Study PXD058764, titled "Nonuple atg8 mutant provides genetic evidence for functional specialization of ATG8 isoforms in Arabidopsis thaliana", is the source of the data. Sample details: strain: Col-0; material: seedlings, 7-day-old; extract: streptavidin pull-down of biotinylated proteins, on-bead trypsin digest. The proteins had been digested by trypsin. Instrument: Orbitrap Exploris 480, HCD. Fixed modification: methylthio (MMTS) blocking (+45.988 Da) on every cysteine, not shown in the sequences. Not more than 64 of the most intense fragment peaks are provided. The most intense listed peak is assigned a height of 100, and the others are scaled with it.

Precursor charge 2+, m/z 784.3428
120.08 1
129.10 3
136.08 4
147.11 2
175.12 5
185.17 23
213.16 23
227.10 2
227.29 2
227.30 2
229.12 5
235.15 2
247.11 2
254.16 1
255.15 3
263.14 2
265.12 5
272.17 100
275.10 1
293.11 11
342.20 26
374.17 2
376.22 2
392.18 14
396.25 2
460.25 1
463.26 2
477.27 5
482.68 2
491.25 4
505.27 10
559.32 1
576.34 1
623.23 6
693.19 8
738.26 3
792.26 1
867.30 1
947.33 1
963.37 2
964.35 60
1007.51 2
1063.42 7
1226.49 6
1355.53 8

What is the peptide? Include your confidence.
  IVEYVPEN(+0.98)SCDPR, probability 99%

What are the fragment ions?
| m/z | ion |
|---|---|
| 136.08 | Imm-Y |
| 175.12 | y1 |
| 185.17 | a2 |
| 213.16 | b2 |
| 227.10 | int PE |
| 229.12 | int VE |
| 235.15 | int YV-CO |
| 254.16 | y2-H2O |
| 255.15 | y2-NH3 |
| 263.14 | int YV |
| 265.12 | int EY-CO |
| 272.17 | y2 |
| 275.10 | int EY-H2O |
| 293.11 | int EY |
| 342.20 | b3 |
| 374.17 | int VEY-H2O |
| 392.18 | int VEY |
| 477.27 | a4 |
| 482.68 | y8^2 |
| 491.25 | int VEYV |
| 505.27 | b4 |
| 623.23 | y5 |
| 693.19 | int PEN(+0.98)SCD |
| 738.26 | y6 |
| 867.30 | y7 |
| 947.33 | y8-NH3 |
| 964.35 | y8 |
| 1063.42 | y9 |
| 1226.49 | y10 |
| 1355.53 | y11 |

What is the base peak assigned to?
m/z 272.17 is labelled y2, which refers to the last 2 residues (PR), charge 1+.

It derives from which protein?
Acetyl-CoA carboxylase 1 (ACC1, Q38970), residues 1839 to 1851; the same sequence is also encoded elsewhere (other genes: 3).

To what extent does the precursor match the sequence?
Calc. m/z 784.3420, error +1.0 ppm.

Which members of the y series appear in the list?
y1, y2, y5, y6, y7, y8, y9, y10 and y11.